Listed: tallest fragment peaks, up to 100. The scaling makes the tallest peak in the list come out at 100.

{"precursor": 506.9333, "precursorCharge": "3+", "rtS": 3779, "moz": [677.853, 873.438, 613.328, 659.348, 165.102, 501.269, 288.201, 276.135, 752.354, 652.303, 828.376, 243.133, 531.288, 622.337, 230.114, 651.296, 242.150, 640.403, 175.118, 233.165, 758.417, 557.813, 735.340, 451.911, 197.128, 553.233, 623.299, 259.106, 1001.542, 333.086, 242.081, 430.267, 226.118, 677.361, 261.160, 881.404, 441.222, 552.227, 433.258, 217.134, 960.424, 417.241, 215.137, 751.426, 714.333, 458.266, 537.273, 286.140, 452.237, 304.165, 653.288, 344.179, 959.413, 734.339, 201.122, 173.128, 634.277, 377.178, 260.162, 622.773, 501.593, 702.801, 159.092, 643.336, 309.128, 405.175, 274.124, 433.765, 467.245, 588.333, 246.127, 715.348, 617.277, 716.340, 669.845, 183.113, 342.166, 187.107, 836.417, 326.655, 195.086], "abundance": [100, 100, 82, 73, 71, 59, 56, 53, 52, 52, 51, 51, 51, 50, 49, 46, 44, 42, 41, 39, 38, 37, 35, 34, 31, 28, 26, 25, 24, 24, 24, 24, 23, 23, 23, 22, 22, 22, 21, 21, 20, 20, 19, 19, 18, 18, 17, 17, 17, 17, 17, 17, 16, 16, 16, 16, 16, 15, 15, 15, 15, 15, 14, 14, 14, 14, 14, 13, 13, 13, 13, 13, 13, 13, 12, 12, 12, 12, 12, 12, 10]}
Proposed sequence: FQELKDVQNELR
Reliability: secure, 99%
PTMs: none; Chemical formula: C66H107N19O22; Intensity explained: 37%; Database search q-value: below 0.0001; Protein: Structural maintenance of chromosomes protein (Smc2, A0A9J7JAN7); Taxon: Cricetulus griseus; Observed mass: 1517.778 Da; Order taken from the database: F1-Q2
Ion assignments: y1 = 175.12, b2-NH3 = 259.11, b2 = 276.14, y2 = 288.20, a3 = 377.18, b3 = 405.18, y3 = 417.24, y8++ = 501.27, y4 = 531.29, y9++ = 557.81, y10-H2O++ = 613.33, y10++ = 622.34, y5 = 659.35, y11-H2O++ = 677.36, y11-NH3++ = 677.85, y6 = 758.42, y7 = 873.44, y8 = 1001.54
Another precursor seems to contribute: LC(+57.02)GDLMNC(+57.02)LHER (3+), giving b2 = 274.12, y3 = 441.22, y5 = 714.33, y6 = 828.38, y7 = 959.41

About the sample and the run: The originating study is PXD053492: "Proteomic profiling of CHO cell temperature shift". Species sampled: Cricetulus griseus. Experimental condition: strain: CHO-K1 (monoclonal antibody producing); material: cells; medium: SFM-II; treatment: 37 °C (no shift). Protein digestion was performed with trypsin. Acquired on Orbitrap Eclipse with HCD.